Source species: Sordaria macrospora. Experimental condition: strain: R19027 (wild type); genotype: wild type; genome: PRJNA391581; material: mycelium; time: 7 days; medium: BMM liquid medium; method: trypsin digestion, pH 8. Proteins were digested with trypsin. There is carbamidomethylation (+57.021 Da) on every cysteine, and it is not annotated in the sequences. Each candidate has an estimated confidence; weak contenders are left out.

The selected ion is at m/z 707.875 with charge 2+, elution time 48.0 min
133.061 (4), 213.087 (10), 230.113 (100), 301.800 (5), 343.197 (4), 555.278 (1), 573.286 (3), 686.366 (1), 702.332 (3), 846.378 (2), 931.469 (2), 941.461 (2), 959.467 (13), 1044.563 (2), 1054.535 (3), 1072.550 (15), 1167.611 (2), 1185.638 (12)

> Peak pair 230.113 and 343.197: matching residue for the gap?
The residue mass of leucine or isoleucine (L/I) is 113.084, which matches the gap of 113.084.

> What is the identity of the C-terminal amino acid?
N = asparagine.

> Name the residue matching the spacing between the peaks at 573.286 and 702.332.
The spacing of 129.046 matches glutamate (E), whose residue mass is 129.043.

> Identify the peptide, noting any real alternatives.
SKEEVESGLIIPN
Conf.: 99%
Other contenders: n/a

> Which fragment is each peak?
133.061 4 y1
213.087 10 y2-NH3
230.113 100 y2
301.800 5 n/a
343.197 4 y3
555.278 1 b5-H2O
573.286 3 b5
686.366 1 n/a
702.332 3 b6
846.378 2 b8
931.469 2 a9
941.461 2 b9-H2O
959.467 13 b9
1044.563 2 a10
1054.535 3 b10-H2O
1072.550 15 b10
1167.611 2 b11-H2O
1185.638 12 b11